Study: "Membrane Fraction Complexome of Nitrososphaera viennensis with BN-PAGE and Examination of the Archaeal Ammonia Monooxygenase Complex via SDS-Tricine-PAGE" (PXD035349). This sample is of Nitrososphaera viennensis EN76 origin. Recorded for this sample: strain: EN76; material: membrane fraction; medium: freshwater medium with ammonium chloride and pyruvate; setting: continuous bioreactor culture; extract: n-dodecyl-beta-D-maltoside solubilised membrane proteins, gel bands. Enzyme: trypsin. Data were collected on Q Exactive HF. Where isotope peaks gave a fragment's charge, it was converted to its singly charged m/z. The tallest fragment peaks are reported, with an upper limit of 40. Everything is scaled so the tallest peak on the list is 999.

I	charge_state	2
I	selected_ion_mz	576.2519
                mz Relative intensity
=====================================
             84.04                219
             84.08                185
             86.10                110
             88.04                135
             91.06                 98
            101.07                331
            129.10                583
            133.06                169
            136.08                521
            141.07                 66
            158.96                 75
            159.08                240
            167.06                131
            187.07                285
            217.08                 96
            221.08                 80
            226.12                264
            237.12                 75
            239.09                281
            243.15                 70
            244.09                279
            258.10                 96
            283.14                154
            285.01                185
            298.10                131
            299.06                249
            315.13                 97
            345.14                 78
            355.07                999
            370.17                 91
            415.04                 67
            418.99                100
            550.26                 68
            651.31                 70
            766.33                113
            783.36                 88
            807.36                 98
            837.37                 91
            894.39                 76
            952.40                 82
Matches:
1) ADGAEGDFVDR - 65%
2) something else - 35%
Measured neutral mass: 1150.489 Da
Interpreted peaks:
Imm-E-H2O 84.04
Imm-D 88.04
a2+ 159.08
b2+ 187.07
b3+ 244.09
b4+ 315.13
y5+ 651.31
y7+ 837.37